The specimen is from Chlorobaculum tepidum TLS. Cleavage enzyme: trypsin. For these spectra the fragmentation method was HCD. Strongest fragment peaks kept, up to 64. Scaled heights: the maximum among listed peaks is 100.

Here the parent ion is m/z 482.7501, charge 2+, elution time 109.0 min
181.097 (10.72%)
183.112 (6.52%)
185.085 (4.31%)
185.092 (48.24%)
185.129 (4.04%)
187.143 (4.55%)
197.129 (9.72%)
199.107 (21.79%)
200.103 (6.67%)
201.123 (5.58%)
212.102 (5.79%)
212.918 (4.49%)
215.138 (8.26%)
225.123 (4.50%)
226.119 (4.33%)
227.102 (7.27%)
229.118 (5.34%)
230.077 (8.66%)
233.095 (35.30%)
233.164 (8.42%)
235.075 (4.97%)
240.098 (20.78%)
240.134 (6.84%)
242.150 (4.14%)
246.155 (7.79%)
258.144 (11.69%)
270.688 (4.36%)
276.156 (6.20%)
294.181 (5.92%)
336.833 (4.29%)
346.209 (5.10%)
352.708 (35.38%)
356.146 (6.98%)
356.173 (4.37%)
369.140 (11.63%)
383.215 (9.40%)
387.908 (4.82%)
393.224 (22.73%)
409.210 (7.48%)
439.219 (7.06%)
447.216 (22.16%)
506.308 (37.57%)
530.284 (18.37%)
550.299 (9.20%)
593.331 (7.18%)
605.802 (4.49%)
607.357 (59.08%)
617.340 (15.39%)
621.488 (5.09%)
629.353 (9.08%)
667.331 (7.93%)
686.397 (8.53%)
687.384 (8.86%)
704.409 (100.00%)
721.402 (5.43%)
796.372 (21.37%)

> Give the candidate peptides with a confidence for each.
EMPTLFAR
Certainty: almost certain

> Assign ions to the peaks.
m/z 181.10: internal PT-H2O
m/z 187.14: internal TL-CO
m/z 197.13: internal TL-H2O
m/z 199.11: internal PT
m/z 215.14: internal TL
m/z 233.10: a2
m/z 246.16: y2
m/z 352.71: y6++
m/z 393.22: y3
m/z 506.31: y4
m/z 607.36: y5
m/z 686.40: y6-H2O
m/z 687.38: y6-NH3
m/z 704.41: y6

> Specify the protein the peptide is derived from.
3-deoxy-D-manno-octulosonate 8-phosphate phosphatase (CT0087, Q8KG81), residues 51 to 58.

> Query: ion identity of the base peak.
mz=704.409; ion=y6; description=the last 6 residues (PTLFAR), charge 1+

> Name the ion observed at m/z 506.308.
You are looking at y4 at m/z 506.308, which corresponds to the last 4 residues (LFAR), charge 1+.

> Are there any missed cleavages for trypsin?
None present.